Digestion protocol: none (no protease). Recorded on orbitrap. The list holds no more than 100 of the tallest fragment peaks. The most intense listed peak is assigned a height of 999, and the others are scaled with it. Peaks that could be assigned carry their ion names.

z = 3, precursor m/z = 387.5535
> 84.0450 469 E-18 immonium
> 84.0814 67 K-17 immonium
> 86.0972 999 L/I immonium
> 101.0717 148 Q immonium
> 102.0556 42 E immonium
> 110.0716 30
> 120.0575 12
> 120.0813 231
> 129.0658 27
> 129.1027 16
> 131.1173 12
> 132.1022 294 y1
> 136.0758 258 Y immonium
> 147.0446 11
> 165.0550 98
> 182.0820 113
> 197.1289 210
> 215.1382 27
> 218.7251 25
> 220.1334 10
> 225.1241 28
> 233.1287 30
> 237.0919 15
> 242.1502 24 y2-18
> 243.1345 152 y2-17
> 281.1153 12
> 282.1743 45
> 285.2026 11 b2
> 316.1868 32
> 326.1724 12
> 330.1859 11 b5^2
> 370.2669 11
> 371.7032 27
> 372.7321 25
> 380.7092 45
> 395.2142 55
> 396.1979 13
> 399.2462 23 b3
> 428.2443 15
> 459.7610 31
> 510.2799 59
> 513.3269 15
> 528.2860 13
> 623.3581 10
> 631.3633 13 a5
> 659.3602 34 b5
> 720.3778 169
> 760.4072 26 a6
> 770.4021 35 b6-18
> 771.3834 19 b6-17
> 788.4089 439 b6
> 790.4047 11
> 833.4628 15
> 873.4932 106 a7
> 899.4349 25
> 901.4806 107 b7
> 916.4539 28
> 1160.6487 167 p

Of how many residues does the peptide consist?
9 amino acid residues.

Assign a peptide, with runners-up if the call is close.
KRNPYEIQL [almost certain]

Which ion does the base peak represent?
m/z 86.0972 represents L/I immonium, namely the immonium ion of leucine or isoleucine.

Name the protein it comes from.
Pentraxin-related protein PTX3 (PTX3, P26022), residues 230 to 238.

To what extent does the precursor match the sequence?
The calculated value is m/z 387.5523, and the resulting error is +3.2 ppm.

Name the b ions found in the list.
b2, b3, b5, b6 and b7.